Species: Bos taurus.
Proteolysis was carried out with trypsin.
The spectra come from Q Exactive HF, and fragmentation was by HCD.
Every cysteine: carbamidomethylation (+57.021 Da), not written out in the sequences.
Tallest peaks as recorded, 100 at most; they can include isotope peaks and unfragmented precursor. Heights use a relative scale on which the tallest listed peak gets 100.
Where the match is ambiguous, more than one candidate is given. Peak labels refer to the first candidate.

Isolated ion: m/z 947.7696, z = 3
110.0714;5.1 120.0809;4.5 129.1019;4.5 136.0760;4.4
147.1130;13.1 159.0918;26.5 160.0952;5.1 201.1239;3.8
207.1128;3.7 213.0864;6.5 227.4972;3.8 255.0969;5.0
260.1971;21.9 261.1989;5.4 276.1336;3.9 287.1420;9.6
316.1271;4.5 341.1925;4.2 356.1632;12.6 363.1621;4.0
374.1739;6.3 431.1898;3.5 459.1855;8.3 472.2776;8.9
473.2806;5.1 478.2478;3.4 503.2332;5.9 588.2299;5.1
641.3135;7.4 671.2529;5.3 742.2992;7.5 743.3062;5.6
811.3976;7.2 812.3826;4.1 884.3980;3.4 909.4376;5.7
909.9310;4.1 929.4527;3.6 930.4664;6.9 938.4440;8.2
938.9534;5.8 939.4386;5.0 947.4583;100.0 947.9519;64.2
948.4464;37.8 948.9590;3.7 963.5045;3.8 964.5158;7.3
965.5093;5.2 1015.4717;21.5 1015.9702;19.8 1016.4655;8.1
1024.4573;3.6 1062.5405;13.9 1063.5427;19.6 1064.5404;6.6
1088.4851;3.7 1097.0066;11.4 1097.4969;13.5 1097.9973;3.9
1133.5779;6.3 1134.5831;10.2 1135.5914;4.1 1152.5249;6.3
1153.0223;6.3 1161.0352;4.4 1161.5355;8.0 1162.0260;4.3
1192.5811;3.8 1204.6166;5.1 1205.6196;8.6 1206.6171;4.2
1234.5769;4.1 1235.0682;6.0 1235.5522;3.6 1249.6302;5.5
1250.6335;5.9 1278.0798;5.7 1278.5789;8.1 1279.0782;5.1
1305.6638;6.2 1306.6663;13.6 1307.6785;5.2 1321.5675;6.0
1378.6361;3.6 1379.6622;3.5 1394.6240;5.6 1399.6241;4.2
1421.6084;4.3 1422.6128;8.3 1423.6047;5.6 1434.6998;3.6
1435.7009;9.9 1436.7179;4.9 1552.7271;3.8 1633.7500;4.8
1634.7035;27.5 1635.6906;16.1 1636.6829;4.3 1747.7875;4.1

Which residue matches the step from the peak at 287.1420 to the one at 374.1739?
The gap amounts to 87.0319; the matching residue is serine (S) at residue mass 87.0320.

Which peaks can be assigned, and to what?
1015.4717 y17++, 1015.9702 y17++ isotope, 147.1130 y1+, 356.1632 b3-H2O+, 1097.0066 y18++, 287.1420 b2+, 1016.4655 y17++ 2nd isotope, 1278.5789 y21++ isotope, 1161.5355 y19++ isotope, 641.3135 y5+, 1152.5249 y19-NH3++, 374.1739 b3+, 1153.0223 y19-NH3++ isotope, 1235.0682 y20++ isotope, 503.2332 b4-H2O+, 1278.0798 y21++, 909.4376 y15++, 1279.0782 y21++ 2nd isotope, 110.0714 imm(H), 120.0809 imm(F), 129.1019 y1-H2O+, 1161.0352 y19++, 136.0760 imm(Y), 1399.6241 y12+, 341.1925 y3+, 1234.5769 y20++, 909.9310 y15++ isotope, 1088.4851 y18-NH3++, 884.3980 y7+, 478.2478 y4+

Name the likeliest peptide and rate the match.
1. (+42.01)-MLSFQYPDVYRDETAVQDYHGHK | firm, 99%

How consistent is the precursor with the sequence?
Theory gives m/z 947.7694; the error is then +0.2 ppm.

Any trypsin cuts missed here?
1 missed, following R11.